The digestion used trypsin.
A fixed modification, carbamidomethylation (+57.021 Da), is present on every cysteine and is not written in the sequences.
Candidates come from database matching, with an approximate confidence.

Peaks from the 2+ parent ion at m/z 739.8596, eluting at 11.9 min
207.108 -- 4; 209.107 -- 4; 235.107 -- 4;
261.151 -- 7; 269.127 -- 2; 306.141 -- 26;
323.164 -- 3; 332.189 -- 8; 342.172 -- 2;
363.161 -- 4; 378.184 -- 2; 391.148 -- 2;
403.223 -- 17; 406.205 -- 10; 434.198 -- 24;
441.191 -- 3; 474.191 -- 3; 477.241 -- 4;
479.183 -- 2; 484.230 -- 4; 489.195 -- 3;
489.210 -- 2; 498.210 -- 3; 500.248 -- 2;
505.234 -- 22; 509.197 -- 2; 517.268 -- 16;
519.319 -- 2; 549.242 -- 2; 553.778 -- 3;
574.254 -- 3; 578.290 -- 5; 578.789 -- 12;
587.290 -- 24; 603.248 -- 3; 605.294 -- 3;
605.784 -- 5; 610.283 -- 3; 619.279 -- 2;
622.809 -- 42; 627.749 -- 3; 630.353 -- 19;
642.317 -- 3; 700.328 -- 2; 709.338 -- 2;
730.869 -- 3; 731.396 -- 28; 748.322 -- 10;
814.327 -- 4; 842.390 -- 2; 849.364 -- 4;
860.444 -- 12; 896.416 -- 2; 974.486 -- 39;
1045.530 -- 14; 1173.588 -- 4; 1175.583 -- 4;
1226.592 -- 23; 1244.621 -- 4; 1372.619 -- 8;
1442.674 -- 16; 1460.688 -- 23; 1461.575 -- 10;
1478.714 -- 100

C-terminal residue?
Lysine [K].

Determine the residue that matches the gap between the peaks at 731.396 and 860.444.
The residue mass of glutamate (E) is 129.043, which matches the gap of 129.048.

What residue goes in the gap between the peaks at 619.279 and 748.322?
Subtraction gives 129.043, which matches the residue mass of glutamate (E) (129.043).

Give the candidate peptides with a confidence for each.
1) AYAQANETINAANK (0.99)

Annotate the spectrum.
261.151 (y2), 332.189 (y3), 403.223 (y4), 517.268 (y5), 630.353 (y6), 731.396 (y7), 860.444 (y8), 974.486 (y9), 1045.530 (y10), 1173.588 (y11), 587.290 (y11^2+), 1244.621 (y12), 622.809 (y12^2+), 235.107 (b2), 306.141 (b3), 434.198 (b4), 505.234 (b5), 619.279 (b6), 748.322 (b7), 849.364 (b8), 500.248 (y5-NH3), 578.290 (y11-H2O^2+), 578.789 (y11-NH3^2+), 1226.592 (y12-H2O), 207.108 (a2), 406.205 (a4), 477.241 (a5), 730.869 (p-H2O^2+), 1478.714 (p), 363.161 (int YAQ)

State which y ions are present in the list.
y2, y3, y4, y5, y6, y7, y8, y9, y10, y11 and y12.